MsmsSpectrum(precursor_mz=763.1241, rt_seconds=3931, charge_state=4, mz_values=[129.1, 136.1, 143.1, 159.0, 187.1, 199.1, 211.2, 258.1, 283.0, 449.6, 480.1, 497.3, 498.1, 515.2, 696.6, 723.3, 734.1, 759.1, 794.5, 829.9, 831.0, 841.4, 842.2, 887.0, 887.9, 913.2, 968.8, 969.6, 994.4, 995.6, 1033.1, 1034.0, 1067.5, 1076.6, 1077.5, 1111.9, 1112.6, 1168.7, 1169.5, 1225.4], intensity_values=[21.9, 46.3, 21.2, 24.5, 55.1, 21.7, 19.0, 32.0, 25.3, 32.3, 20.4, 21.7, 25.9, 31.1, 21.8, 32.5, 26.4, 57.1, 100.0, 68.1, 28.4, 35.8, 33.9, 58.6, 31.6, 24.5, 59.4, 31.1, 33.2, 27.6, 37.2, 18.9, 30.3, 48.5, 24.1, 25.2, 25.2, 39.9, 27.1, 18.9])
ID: QGNSQPTNASEYNAAALMELLREKEER
Est. probability: 99%
Molecular formula: C126H205N39O47S
Calculated monoisotopic mass: 3048.4571 Da
Intensity explained: 42%
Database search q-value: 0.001
Residues the ladder does not order: Q1-Q5, P6-N8, A15-R27
Fragment assignments:
imm(Y)	136.1
b3-NH3	283.0
b5-H2O	497.3
b5-NH3	498.1
b5	515.2
b13 2+	696.6
y13 2+	794.5
y14 2+	829.9
y15 2+	887.0
y16 2+	968.8
y17 2+	1033.1
y18 2+	1076.6
y19 2+	1111.9

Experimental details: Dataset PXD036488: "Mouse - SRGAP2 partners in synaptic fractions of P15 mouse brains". Sample: Mus musculus. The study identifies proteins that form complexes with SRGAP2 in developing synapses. Synaptic membranes were prepared by subcellular fractionation and solubilised in CHAPS, then co-immunoprecipitated with antibody cross-linked to protein G magnetic beads. Proteins were digested on the beads with trypsin/LysC and desalted on C18 StageTips. LC-MS/MS was run on an Orbitrap Fusion. Sample details: strain: Swiss; material: brain synaptic membrane fraction; time: postnatal day 15; extract: co-immunoprecipitation, on-bead tryptic digest. The peptides come from proteins digested with trypsin. Recorded with HCD fragmentation (instrument: Orbitrap Fusion). Fragment tolerance: 0.5 m/z.